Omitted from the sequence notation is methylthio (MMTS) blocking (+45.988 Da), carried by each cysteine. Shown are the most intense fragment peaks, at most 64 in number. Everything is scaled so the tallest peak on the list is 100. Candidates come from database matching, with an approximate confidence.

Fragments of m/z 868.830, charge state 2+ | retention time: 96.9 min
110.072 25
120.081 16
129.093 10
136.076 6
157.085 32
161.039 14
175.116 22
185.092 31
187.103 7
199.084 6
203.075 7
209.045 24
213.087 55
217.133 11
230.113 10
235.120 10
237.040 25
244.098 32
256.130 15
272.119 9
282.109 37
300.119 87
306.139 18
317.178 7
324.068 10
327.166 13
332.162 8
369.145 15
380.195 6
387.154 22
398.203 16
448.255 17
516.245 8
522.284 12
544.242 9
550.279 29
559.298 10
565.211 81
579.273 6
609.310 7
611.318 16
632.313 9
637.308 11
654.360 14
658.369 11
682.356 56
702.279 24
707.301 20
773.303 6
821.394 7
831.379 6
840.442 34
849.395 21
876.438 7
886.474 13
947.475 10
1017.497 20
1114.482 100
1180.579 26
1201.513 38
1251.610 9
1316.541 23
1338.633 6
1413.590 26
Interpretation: SCSPDSPFPAHPGTAAC - 99%
PTMs: only the fixed ones
Calculated mass: 1735.6463 Da
Share of listed intensity explained: 47%
Cleavages seen: 6 of 16
Peaks accounted for: 110.072 = H immonium, 120.081 = F immonium, 209.045 = a2, 230.113 = GTA internal, 256.130 = PGT internal, 282.109 = SPD-18 internal, 300.119 = SPD internal, 324.068 = b3, 327.166 = PGTA internal, 332.162 = SPF internal, 387.154 = y8^2, 398.203 = PGTAA internal, 544.242 = PDSPF internal, 550.279 = PFPAH internal, 565.211 = y6, 707.301 = y14^2, 773.303 = y8, 1114.482 = y11, 1201.513 = y12, 1316.541 = y13, 1413.590 = y14

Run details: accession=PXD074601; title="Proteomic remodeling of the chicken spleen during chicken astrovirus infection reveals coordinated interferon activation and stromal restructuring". The sample derives from Gallus gallus. Experimental condition: strain: specific-pathogen-free White Leghorn; material: spleen; time: 4 days post-infection. The peptides result from digestion with trypsin. The instrument in this experiment was Q Exactive.